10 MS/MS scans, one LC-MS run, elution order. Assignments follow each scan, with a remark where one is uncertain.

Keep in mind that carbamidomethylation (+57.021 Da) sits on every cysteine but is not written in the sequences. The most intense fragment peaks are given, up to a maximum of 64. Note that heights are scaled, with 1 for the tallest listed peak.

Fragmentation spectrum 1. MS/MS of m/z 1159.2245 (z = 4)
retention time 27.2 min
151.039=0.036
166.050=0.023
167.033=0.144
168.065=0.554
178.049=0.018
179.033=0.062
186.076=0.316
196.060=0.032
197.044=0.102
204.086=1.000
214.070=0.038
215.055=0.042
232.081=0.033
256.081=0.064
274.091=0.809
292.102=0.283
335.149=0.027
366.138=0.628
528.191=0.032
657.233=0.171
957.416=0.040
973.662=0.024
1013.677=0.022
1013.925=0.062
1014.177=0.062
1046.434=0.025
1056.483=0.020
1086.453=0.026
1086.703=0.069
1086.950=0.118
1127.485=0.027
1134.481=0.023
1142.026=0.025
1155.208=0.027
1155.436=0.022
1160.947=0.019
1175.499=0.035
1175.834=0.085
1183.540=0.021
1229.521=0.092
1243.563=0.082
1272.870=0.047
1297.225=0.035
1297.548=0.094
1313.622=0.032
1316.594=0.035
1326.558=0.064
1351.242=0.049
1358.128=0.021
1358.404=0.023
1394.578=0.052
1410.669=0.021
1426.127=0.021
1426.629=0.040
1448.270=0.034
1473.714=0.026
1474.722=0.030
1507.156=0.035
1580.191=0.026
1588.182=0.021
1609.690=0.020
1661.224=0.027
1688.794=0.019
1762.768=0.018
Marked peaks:
- y2, 335.149
- y7, 957.416
- y8, 1056.483
- y11, 1313.622
- y12-H2O, 1410.669
- ox HexNAc-2H2O, 168.065
- ox HexNAc-H2O, 186.076
- ox HexNAc, 204.086
- ox NeuAc-H2O, 274.091
- ox NeuAc, 292.102
- ox HexHexNAc, 366.138
- ox Hex2HexNAc, 528.191
- ox HexHexNAcNeuAc, 657.233
- Y0^2+, 1142.026
- Y1^2+, 1243.563
- Y1+Fuc^2+, 1316.594
- Y3^2+, 1426.127
- Y4^2+, 1507.156
- Y5^2+, 1588.182
- Y3^2+ M+1, 1426.629
Top hit: WPAEKEN(+2350.83)DTGVVHQVEECR - very likely
PTMs: an N-glycan of composition HexNAc4Hex5Fuc1NeuAc2 on N7; Theoretical neutral mass: 4632.8689 Da

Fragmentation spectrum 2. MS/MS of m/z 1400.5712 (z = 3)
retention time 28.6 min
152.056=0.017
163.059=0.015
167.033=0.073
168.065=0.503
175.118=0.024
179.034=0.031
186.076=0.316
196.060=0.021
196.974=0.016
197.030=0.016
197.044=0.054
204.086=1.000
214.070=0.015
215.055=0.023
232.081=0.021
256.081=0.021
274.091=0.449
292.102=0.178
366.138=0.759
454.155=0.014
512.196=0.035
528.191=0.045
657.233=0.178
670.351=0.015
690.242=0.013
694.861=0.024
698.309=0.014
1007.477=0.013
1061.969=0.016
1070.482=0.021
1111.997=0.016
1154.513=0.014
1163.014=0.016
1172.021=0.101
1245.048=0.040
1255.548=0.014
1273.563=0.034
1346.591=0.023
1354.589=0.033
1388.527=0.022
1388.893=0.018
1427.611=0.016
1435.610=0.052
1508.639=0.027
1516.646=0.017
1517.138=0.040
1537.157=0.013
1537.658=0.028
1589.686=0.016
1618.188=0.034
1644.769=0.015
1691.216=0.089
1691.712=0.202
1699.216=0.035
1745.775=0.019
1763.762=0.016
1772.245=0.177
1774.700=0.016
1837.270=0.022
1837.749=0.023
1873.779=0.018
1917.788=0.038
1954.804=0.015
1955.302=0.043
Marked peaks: nothing assigned
Top hit: no peptide assigned

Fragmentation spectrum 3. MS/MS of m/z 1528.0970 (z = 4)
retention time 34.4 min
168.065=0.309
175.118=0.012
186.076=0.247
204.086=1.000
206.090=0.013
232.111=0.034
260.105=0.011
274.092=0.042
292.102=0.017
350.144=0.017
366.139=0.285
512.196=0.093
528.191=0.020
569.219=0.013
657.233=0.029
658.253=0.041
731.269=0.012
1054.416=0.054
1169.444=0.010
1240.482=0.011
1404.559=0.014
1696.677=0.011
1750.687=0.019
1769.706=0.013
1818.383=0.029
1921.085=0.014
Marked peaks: nothing assigned
Top hit: no reliable match

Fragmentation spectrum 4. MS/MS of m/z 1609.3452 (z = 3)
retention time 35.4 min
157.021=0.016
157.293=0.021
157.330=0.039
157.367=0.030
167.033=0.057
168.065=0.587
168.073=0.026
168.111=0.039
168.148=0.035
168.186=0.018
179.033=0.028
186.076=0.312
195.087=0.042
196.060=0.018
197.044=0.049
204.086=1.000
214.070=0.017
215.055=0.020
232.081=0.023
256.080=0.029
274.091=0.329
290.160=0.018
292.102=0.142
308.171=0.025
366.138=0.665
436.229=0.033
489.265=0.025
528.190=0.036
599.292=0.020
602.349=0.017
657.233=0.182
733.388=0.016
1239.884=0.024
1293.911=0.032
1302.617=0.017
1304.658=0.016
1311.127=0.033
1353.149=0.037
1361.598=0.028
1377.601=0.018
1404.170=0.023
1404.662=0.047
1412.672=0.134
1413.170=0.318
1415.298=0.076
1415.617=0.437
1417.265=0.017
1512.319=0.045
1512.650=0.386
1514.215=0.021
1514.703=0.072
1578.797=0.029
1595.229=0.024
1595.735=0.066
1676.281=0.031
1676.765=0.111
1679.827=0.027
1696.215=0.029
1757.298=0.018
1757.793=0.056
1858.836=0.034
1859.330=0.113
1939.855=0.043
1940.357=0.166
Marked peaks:
- y4, 489.265
- y5, 602.349
- y6, 733.388
- y11, 1304.658
- b2, 195.087
- b3, 308.171
- b4, 436.229
- b5, 599.292
- b3-H2O, 290.160
- ox HexNAc-2H2O, 168.065
- ox HexNAc-H2O, 186.076
- ox HexNAc, 204.086
- ox NeuAc-H2O, 274.091
- ox NeuAc, 292.102
- ox HexHexNAc, 366.138
- ox Hex2HexNAc, 528.190
- ox HexHexNAcNeuAc, 657.233
- Y0^2+, 1311.127
- Y1^2+, 1412.672
- Y2^2+, 1514.215
- Y3^2+, 1595.229
- Y5^2+, 1757.298
- Y1^2+ M+1, 1413.170
- Y3^2+ M+1, 1595.735
- Y5^2+ M+1, 1757.793
Top hit: HGIQYFNNNTQHSSLFMLNEVK with an N-glycan of about 2205 Da, composition not settled - very likely

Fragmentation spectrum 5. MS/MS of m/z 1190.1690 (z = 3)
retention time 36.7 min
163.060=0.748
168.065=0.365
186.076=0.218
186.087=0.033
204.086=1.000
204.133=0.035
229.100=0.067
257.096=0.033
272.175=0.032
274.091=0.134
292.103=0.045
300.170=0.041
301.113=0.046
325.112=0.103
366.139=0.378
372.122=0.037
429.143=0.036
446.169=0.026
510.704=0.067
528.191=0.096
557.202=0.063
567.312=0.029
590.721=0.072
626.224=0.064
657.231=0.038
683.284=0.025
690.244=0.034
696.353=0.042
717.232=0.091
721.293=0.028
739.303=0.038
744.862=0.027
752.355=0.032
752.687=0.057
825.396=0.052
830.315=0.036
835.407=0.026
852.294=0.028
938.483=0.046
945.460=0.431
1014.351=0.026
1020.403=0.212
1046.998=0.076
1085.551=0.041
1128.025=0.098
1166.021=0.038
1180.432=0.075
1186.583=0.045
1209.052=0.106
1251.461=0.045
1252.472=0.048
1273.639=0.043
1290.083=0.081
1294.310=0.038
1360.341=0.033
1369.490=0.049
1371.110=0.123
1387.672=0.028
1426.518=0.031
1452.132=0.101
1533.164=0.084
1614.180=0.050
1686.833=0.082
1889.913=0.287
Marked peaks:
- y5, 567.312
- y6, 696.353
- y7, 825.396
- y8, 938.483
- y9, 1085.551
- y11, 1273.639
- y12, 1387.672
- b2, 300.170
- a2, 272.175
- ox HexNAc-2H2O, 168.065
- ox HexNAc-H2O, 186.076
- ox HexNAc, 204.086
- ox NeuAc-H2O, 274.091
- ox NeuAc, 292.103
- ox HexHexNAc, 366.139
- ox Hex2HexNAc, 528.191
- ox HexHexNAcNeuAc, 657.231
- Y3^3+, 752.355
- Y1^2+, 945.460
- Y2^2+, 1046.998
- Y3^2+, 1128.025
- Y4^2+, 1209.052
- Y5^2+, 1290.083
- Y0, 1686.833
- Y1, 1889.913
- Y3^3+ M+1, 752.687
Top hit: LWNSTFLEEYSAVK with an N-glycan of about 1882 Da, composition not settled - very likely

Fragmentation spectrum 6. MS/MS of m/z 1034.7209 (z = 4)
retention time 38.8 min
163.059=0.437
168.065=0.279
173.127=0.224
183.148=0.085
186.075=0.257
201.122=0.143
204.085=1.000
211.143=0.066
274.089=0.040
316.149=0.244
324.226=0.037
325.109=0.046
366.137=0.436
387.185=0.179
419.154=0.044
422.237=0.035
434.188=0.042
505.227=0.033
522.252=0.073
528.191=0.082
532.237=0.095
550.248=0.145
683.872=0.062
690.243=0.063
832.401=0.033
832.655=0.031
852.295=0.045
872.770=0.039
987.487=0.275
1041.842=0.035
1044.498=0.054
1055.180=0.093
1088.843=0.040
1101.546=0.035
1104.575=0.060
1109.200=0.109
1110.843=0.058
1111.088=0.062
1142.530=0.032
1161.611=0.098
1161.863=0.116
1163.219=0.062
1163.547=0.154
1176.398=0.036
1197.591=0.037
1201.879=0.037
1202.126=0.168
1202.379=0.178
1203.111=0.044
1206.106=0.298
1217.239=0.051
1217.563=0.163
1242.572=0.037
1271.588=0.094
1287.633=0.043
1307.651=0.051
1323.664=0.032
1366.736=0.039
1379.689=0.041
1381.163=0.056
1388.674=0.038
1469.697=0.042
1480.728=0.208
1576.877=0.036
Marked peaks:
- y3, 422.237
- y19^2+, 1104.575
- b2, 201.122
- b3, 316.149
- b4, 387.185
- b5, 550.248
- y10-NH3, 1242.572
- b5-H2O, 532.237
- a2, 173.127
- a5, 522.252
- ox HexNAc-2H2O, 168.065
- ox HexNAc-H2O, 186.075
- ox HexNAc, 204.085
- ox HexHexNAc, 366.137
- ox Hex2HexNAc, 528.191
- Y1^3+, 987.487
- Y2^3+, 1055.180
- Y3^3+, 1109.200
- Y4^3+, 1163.219
- Y5^3+, 1217.239
- Y1^2+, 1480.728
- int(PI-CO), 183.148
- int(PI), 211.143
- int(PIL), 324.226
- Y4^3+ M+1, 1163.547
- Y5^3+ M+1, 1217.563
Top hit: SLDAYPILNQAQALENHTEVQFQK plus an N-glycan near 1378 Da; its composition is open - very likely

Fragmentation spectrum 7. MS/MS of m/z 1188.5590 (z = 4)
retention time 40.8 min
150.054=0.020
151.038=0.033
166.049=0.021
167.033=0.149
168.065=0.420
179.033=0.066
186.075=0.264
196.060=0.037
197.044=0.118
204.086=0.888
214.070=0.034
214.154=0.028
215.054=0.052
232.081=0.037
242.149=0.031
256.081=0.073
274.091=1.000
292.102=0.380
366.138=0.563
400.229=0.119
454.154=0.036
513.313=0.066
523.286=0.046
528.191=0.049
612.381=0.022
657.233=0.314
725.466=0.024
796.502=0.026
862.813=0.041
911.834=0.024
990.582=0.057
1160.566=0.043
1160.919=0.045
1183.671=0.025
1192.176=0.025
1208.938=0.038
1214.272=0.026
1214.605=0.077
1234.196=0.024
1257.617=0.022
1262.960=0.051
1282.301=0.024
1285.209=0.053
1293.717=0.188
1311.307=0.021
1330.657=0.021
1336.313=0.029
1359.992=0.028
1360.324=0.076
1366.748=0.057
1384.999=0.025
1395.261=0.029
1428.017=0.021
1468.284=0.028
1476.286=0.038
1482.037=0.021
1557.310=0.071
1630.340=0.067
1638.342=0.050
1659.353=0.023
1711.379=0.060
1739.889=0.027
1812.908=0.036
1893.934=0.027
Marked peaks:
- y4, 400.229
- y5, 513.313
- y6, 612.381
- y7, 725.466
- y8, 796.502
- y10, 990.582
- b2, 242.149
- b5-NH3, 523.286
- a2, 214.154
- ox HexNAc-2H2O, 168.065
- ox HexNAc-H2O, 186.075
- ox HexNAc, 204.086
- ox NeuAc-H2O, 274.091
- ox NeuAc, 292.102
- ox HexHexNAc, 366.138
- ox Hex2HexNAc, 528.191
- ox HexHexNAcNeuAc, 657.233
- Y1^3+, 862.813
- Y0^2+, 1192.176
- Y1^2+, 1293.717
- Y1+Fuc^2+, 1366.748
- Y2^2+, 1395.261
- Y2+Fuc^2+, 1468.284
- Y3^2+, 1476.286
- Y4^2+, 1557.310
- Y5^2+, 1638.342
Top hit: QLINALQINNTAVGHALVLPAGR with an N-glycan of about 2368 Da, composition not settled - very likely

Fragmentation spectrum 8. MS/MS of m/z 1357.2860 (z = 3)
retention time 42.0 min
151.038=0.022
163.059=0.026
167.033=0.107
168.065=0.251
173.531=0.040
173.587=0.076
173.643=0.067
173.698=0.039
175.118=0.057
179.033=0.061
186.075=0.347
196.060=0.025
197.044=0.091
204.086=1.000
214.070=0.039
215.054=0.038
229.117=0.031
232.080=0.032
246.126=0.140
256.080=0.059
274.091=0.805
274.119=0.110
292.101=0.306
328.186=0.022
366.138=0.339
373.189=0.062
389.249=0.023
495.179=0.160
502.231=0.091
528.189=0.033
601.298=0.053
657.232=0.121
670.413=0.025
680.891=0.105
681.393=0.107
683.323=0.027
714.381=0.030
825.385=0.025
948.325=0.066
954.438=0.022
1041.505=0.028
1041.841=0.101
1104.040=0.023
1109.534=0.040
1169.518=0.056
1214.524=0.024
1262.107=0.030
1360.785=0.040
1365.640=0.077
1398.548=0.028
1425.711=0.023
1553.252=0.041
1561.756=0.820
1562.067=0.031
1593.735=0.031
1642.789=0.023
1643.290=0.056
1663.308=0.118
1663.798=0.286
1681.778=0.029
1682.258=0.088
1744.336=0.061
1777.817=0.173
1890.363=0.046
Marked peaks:
- y1, 175.118
- y3, 389.249
- y6, 825.385
- y7, 954.438
- y9, 1169.518
- y11, 1365.640
- y11^2+, 683.323
- y13, 1593.735
- y15, 1777.817
- y19^2+, 1104.040
- b2, 274.119
- b3, 373.189
- b4, 502.231
- b5, 601.298
- b6, 714.381
- b13-NH3, 1425.711
- a2, 246.126
- ox HexNAc-2H2O, 168.065
- ox HexNAc-H2O, 186.075
- ox HexNAc, 204.086
- ox NeuAc-H2O, 274.091
- ox NeuAc, 292.101
- ox HexHexNAc, 366.138
- ox HexHexNAcNeuAc, 657.232
- Y0^3+, 1041.505
- Y0^2+, 1561.756
- Y1^2+, 1663.308
- int(VE), 229.117
- int(VEV), 328.186
- Y0^3+ M+1, 1041.841
- Y1^2+ M+1, 1663.798
Top hit: CIVEVISDTLSKPSPMPVSQECFETLR, carrying O-linked sugar of composition HexNAc1Hex1NeuAc2 (+947.323 Da) at an undetermined site - very likely

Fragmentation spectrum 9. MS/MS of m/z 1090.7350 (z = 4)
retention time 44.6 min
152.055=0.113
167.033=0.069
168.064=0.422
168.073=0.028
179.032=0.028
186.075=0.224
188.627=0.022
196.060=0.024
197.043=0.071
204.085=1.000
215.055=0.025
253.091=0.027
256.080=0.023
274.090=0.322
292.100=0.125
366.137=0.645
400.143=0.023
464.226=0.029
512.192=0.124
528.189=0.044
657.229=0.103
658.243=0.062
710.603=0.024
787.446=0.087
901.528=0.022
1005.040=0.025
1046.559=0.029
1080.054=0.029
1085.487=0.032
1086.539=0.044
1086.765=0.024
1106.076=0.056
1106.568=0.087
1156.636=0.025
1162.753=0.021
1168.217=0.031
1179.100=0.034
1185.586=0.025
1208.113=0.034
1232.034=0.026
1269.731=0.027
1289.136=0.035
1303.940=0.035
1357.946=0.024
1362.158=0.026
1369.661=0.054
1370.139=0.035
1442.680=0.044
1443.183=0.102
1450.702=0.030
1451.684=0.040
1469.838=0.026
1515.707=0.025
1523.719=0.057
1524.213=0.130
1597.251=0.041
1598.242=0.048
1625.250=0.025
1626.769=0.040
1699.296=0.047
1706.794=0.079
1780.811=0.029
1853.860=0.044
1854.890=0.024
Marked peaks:
- y4, 464.226
- y7, 787.446
- y10, 1156.636
- y11, 1269.731
- y13, 1469.838
- b2, 253.091
- ox HexNAc-2H2O, 168.064
- ox HexNAc-H2O, 186.075
- ox HexNAc, 204.085
- ox NeuAc-H2O, 274.090
- ox NeuAc, 292.100
- ox HexHexNAc, 366.137
- ox HexHexNAcFuc, 512.192
- ox Hex2HexNAc, 528.189
- ox HexHexNAcNeuAc, 657.229
- Y1^2+, 1106.076
- Y1+Fuc^2+, 1179.100
- Y4^2+, 1369.661
- Y5^2+, 1450.702
- Y1^2+ M+1, 1106.568
Top hit: DHN(+2350.83)ATSILQQLPLLSAMR picked at isotope +1 - very likely
PTMs: an N-glycan of composition HexNAc4Hex5Fuc1NeuAc2 on N3; Theoretical neutral mass: 4357.8875 Da

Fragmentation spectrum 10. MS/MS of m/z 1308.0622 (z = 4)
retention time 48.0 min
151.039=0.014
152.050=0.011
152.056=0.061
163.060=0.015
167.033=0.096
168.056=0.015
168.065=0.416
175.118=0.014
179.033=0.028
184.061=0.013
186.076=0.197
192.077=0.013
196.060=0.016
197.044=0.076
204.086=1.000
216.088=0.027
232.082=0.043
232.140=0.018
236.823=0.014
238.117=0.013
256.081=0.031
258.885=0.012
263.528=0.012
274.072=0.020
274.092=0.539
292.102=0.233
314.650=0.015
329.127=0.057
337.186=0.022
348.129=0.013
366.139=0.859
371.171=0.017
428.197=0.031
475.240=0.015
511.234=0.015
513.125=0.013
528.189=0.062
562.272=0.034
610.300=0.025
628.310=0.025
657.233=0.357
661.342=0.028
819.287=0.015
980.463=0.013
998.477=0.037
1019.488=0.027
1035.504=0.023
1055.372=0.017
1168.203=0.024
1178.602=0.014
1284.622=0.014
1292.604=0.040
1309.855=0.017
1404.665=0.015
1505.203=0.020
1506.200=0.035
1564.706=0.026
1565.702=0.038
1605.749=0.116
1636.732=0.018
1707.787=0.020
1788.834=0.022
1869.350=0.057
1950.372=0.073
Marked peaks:
- y1, 175.118
- y2, 232.140
- y4, 475.240
- y5, 562.272
- y6, 661.342
- y9, 1035.504
- b6, 628.310
- b9, 998.477
- b5-H2O, 511.234
- b6-H2O, 610.300
- b9-H2O, 980.463
- ox HexNAc-2H2O, 168.065
- ox HexNAc-H2O, 186.076
- ox HexNAc, 204.086
- ox NeuAc-H2O, 274.092
- ox NeuAc, 292.102
- ox HexHexNAc, 366.139
- ox Hex2HexNAc, 528.189
- ox HexHexNAcNeuAc, 657.233
- Y1^2+, 1605.749
- Y4^2+, 1869.350
- Y5^2+, 1950.372
- int(PAC), 329.127
- int(PWS), 371.171
- int(PACV), 428.197
Top hit: SIPACVPWSPYLFQPNDTCIVSGWGR with an N-glycan of about 2222 Da, composition not settled - very likely

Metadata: Digested with trypsin. Spectra were acquired by HCD fragmentation.